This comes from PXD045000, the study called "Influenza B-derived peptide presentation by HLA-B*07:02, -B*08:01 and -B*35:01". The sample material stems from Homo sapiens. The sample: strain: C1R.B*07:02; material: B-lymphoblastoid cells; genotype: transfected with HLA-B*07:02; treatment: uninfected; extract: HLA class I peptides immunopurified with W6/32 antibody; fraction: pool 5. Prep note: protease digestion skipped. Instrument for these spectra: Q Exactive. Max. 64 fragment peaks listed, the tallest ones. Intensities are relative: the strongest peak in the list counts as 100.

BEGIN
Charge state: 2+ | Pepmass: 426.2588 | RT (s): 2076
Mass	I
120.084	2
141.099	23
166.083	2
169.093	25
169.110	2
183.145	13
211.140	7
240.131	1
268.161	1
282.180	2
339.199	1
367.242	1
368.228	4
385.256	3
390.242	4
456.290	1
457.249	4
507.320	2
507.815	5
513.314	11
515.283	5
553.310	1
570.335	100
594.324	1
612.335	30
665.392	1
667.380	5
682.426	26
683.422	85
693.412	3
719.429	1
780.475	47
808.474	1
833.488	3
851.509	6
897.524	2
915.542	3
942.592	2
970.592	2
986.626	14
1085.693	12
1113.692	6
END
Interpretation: APLGGAPRL
Confidence: firm
PTMs: none; Elemental formula: C38H66N12O10; Theoretical neutral mass: 850.5025 Da; Mass error: +0.7 ppm; Cleavages seen: 6 of 8; Organism: Homo sapiens; Observed mass: 850.503 Da; Order taken from the database: P7-L9
Identified fragments:
ion	m/z
y3	385.256
y4	456.290
y5	513.314
y6	570.335
y7	683.422
y8	780.475
b3	282.180
b4	339.199
y3-18	367.242
y3-17	368.228
y6-17	553.310
parent	851.509